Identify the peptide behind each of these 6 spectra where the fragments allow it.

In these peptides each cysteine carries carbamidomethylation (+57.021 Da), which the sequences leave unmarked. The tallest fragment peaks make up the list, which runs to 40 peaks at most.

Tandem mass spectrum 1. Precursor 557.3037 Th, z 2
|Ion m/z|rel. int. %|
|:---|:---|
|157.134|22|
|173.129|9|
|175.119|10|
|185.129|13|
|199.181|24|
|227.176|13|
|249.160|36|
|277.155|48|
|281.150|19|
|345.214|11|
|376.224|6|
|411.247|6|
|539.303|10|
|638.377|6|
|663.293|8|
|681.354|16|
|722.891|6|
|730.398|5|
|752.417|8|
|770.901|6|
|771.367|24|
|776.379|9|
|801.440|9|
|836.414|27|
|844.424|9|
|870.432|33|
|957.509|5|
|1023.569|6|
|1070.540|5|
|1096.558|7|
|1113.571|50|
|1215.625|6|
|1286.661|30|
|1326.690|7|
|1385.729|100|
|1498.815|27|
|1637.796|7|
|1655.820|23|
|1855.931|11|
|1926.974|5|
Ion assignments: 681.35 is y5, 175.12 is y1, 844.42 is y6, 957.51 is y7
Ranked matches: {"GVLYTIYER": "highly likely, 90%"}
PTMs: none; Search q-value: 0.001; Protein: FAD-binding domain-containing protein (SMACR_07304, A0A8S8ZJW4); Protein's organism: Sordaria macrospora; Order not fixed by the main ion series: G1-V2, T5-E8

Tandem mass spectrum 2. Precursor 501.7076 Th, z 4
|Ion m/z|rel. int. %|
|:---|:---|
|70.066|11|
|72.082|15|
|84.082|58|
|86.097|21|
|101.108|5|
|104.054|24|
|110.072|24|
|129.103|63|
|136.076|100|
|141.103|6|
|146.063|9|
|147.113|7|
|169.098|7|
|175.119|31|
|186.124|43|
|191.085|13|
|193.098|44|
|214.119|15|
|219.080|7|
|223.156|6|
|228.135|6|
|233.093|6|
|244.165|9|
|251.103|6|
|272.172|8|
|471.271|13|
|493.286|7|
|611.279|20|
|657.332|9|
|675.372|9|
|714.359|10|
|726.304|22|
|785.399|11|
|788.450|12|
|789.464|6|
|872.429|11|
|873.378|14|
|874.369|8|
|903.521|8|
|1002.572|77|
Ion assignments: 136.08 is immonium Y, 193.10 is a2, 175.12 is y1, 110.07 is immonium H, 471.27 is y4, 70.07 is immonium P, 657.33 is y6, 272.17 is y2
Ranked matches: {"GYYDEDSHGHADADAQPR": "about even, 60%"}

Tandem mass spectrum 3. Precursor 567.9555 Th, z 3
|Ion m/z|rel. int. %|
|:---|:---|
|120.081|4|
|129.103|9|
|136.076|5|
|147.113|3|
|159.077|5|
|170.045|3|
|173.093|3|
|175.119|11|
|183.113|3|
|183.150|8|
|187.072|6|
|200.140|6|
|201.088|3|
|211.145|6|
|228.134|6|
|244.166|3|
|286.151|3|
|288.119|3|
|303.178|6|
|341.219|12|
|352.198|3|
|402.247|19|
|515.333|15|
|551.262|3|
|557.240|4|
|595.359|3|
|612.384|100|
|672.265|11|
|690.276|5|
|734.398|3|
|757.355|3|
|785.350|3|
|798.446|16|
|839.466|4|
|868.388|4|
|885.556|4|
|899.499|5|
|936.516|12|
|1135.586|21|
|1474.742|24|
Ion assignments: 612.38 is y5, 402.25 is y3, 798.45 is y7, 515.33 is y4, 341.22 is internal LVQ, 175.12 is y1, 672.27 is b6-H2O, 183.15 is internal PL-CO, 200.14 is internal VQ-CO, 187.07 is internal GE, 303.18 is y2, 228.13 is internal VQ, 211.15 is internal PL, 159.08 is internal TG, 899.50 is y8, 690.28 is b6, 557.24 is b5-H2O, 201.09 is b2, 288.12 is internal TGE, 173.09 is a2, 595.36 is y5-NH3, 286.15 is y2-NH3, 785.35 is b7-H2O
Ranked matches: {"EAMKDDITGEPLVQR": "almost certain, 99%"}
PTMs: none; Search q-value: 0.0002; Protein: Adenylate kinase (ADK1, A0A8S9A1C4); Protein's organism: Sordaria macrospora; Order not fixed by the main ion series: E1-A2, M3-D6, G9-E10

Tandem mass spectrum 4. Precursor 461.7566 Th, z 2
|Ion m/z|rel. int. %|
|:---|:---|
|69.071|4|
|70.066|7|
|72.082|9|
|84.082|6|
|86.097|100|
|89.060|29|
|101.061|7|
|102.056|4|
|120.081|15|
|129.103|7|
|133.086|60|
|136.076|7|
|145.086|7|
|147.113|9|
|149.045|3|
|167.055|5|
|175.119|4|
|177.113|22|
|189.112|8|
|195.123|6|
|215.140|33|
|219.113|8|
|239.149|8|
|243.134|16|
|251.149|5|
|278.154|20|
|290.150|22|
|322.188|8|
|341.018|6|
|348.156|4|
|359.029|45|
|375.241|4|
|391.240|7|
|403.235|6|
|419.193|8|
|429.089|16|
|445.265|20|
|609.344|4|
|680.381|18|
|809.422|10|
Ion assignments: 86.10 is immonium L/I, 215.14 is a2, 290.15 is internal AFA, 278.15 is y2, 680.38 is y6, 243.13 is b2, 120.08 is immonium F, 809.42 is y7, 147.11 is y1, 419.19 is internal EAFA, 129.10 is y1-H2O, 391.24 is y3, 403.24 is internal AFAI, 84.08 is immonium K-NH3, 609.34 is y5, 102.06 is immonium E, 348.16 is internal EAF
Ranked matches: {"IEAFAIMK": "almost certain, 99%"}
PTMs: none; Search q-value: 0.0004; Protein: threonine--tRNA ligase (SMACR_03505, A0A8S8ZFC1); Protein's organism: Sordaria macrospora; Order not fixed by the main ion series: F4-A5

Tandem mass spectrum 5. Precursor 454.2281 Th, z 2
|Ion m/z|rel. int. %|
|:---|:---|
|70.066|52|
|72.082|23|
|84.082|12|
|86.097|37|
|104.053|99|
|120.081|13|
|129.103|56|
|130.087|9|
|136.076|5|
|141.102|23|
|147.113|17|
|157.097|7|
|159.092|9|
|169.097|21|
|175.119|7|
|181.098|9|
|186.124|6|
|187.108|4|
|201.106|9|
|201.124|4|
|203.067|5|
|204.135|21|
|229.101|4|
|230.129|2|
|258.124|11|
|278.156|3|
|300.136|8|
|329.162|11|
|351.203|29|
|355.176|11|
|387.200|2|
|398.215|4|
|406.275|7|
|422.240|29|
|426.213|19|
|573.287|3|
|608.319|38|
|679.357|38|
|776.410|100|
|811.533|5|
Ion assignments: 776.41 is y7, 104.05 is immonium M, 129.10 is y1-H2O, 70.07 is immonium P, 608.32 is y5, 679.36 is y6, 422.24 is y4, 351.20 is y3, 141.10 is internal PA-CO, 204.14 is y2, 169.10 is internal PA, 426.21 is internal PAWA, 147.11 is y1, 120.08 is immonium F, 84.08 is immonium K-NH3, 258.12 is internal AW, 329.16 is internal AWA, 355.18 is internal PAW, 130.09 is y1-NH3, 159.09 is immonium W, 201.11 is a2, 300.14 is b3, 186.12 is y2-H2O, 187.11 is y2-NH3, 229.10 is b2, 573.29 is internal PAWAF, 230.13 is internal AW-CO
Ranked matches: {"MPAWAFGK": "almost certain, 99%"}
PTMs: none; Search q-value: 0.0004; Protein: Uncharacterized protein (SMACR_06411, A0A8S8ZEP7); Protein's organism: Sordaria macrospora; Order not fixed by the main ion series: none

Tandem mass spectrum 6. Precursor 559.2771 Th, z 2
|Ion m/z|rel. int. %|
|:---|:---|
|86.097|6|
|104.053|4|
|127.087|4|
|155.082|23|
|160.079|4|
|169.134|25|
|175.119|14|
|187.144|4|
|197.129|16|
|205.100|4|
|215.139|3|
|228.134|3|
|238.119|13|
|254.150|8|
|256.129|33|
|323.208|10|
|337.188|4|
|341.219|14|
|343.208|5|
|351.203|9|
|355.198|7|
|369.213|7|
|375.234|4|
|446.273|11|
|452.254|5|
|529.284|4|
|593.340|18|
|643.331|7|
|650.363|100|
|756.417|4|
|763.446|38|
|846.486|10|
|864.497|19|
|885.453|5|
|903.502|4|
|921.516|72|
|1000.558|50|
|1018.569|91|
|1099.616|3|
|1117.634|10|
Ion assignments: 175.12 is y1, 643.33 is y5, 86.10 is immonium L/I, 885.45 is y7, 343.21 is y3, 756.42 is y6, 205.10 is a2, 529.28 is y4, 104.05 is immonium M
Ranked matches: {"MTELNWPAR": "highly likely, 90%"}
PTMs: none; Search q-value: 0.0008; Protein: Glycosyl transferase family 1 domain-containing protein (SMACR_05699, A0A8S8ZNX9); Protein's organism: Sordaria macrospora; Order not fixed by the main ion series: M1-T2, P7-A8

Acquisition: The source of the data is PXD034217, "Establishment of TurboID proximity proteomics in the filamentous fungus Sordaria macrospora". Species of origin: Sordaria macrospora. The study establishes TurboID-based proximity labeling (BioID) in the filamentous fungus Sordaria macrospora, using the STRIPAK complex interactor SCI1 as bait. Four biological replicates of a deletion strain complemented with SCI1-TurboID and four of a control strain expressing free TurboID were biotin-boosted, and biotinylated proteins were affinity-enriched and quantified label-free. The proteins underwent trypsin digestion. Tandem mass spectra were obtained on Q Exactive HF. Fragment m/z values are singly charged equivalents where a charge could be assigned, and as recorded otherwise.